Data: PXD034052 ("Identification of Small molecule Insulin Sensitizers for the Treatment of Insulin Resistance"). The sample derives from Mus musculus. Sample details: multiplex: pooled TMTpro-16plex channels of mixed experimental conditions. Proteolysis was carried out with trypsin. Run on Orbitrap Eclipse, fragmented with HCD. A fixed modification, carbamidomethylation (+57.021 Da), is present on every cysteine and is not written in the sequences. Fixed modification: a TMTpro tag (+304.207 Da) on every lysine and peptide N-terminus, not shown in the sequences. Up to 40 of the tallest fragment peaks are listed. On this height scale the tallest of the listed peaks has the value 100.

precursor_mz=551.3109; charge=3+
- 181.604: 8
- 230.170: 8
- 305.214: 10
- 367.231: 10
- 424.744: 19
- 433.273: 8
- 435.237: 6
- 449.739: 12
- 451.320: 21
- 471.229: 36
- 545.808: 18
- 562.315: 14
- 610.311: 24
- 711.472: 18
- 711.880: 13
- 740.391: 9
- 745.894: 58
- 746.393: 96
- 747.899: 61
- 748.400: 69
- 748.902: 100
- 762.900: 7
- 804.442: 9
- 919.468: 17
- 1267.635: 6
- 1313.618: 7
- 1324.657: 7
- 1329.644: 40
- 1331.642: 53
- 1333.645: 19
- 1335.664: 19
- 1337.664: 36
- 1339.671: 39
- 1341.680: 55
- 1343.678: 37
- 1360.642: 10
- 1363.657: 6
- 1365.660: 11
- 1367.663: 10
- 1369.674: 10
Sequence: QELEDFLK with a sodium ion in place of a proton (+21.982 Da); the site is not settled (toss-up, 40%); else other (toss-up, 60%)
Peaks accounted for:
- 181.604: 8 [unknown]
- 230.170: 8 [unknown]
- 305.214: 10 [cleaved tag]
- 367.231: 10 [unknown]
- 424.744: 19 [y4^2+]
- 433.273: 8 [b1]
- 435.237: 6 [unknown]
- 449.739: 12 [unknown]
- 451.320: 21 [y1]
- 471.229: 36 [unknown]
- 545.808: 18 [y6^2+]
- 562.315: 14 [b2]
- 610.311: 24 [unknown]
- 711.472: 18 [y3]
- 711.880: 13 [unknown]
- 740.391: 9 [unknown]
- 745.894: 58 [unknown]
- 746.393: 96 [unknown]
- 747.899: 61 [unknown]
- 748.400: 69 [unknown]
- 748.902: 100 [unknown]
- 762.900: 7 [unknown]
- 804.442: 9 [b4]
- 919.468: 17 [unknown]
- 1267.635: 6 [unknown]
- 1313.618: 7 [unknown]
- 1324.657: 7 [unknown]
- 1329.644: 40 [unknown]
- 1331.642: 53 [unknown]
- 1333.645: 19 [unknown]
- 1335.664: 19 [unknown]
- 1337.664: 36 [unknown]
- 1339.671: 39 [unknown]
- 1341.680: 55 [unknown]
- 1343.678: 37 [unknown]
- 1360.642: 10 [unknown]
- 1363.657: 6 [unknown]
- 1365.660: 11 [unknown]
- 1367.663: 10 [unknown]
- 1369.674: 10 [unknown]